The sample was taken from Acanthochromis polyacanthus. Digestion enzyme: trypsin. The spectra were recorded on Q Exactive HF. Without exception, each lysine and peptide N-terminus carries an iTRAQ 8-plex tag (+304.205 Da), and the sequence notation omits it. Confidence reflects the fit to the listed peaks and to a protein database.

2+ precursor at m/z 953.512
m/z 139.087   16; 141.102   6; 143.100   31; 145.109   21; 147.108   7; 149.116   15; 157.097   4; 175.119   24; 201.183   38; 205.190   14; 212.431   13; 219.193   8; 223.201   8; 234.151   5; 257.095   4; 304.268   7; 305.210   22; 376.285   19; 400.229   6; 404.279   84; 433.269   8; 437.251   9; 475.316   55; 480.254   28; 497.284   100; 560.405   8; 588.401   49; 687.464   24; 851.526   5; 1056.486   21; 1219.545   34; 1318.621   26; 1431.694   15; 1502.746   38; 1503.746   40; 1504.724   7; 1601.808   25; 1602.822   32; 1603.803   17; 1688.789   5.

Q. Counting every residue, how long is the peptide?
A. Peptide length = 15 residues.

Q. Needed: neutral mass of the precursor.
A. 1905.009 Da, obtained as 2 × (m/z − 1.00728).

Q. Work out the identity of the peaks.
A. 175.12: y1 +R; 400.23: y4 +PGA; 497.28: y5 +P; 1056.49: y10; 1219.55: y11 +Y; 1318.62: y12 +V; 1431.69: y13 +L; 1502.75: y14 +A; 404.28: b1 +V; 475.32: b2 +A; 588.40: b3 +L; 687.46: b4 +V; 480.25: y5-NH3; 376.29: a1; 560.41: a3; 305.21: cleaved tag; 1503.75: y14 isotope

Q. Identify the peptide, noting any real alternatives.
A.
  VALVYGQMNEPPGAR, high